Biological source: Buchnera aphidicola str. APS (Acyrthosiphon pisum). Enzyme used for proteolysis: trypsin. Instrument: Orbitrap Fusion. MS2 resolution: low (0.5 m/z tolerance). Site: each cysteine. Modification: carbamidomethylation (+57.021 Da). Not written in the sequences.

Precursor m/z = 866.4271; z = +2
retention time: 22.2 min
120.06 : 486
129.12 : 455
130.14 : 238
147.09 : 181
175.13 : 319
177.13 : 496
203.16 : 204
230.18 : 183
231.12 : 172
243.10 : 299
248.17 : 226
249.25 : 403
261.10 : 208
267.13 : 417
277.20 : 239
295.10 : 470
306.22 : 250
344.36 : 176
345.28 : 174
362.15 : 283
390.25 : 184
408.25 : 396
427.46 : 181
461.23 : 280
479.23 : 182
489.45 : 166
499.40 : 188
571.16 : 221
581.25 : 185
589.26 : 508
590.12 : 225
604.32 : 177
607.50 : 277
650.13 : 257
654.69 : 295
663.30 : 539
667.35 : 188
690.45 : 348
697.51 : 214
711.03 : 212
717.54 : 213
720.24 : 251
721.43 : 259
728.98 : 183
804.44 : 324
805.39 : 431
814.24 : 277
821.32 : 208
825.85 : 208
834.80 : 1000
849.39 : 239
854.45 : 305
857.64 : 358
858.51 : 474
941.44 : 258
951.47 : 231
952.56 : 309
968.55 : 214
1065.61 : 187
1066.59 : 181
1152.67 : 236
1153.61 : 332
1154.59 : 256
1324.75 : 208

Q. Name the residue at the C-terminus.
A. Lysine [K].

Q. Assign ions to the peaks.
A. y1 = 147.09 | y2 = 248.17 | y3 = 362.15 | y5 = 589.26 | y7 = 854.45 | y8 = 968.55 | y11 = 1324.75 | y11++ = 663.30 | b2 = 295.10 | b3 = 408.25 | y1-H2O = 129.12 | y2-H2O = 230.18 | y8-NH3 = 951.47 | b2-H2O = 277.20 | b3-H2O = 390.25 | a2 = 267.13 | p-H2O++ = 857.64 | y5 iso1 = 590.12

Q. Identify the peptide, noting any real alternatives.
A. M[Oxidation]FIENINHQNINTK
Estimated confidence: 0.99

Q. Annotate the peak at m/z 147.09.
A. m/z 147.09, ion y1, the last residue (K), charge 1+.

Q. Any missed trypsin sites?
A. There are none.

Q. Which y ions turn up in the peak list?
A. y1, y2, y3, y5, y7, y8 and y11.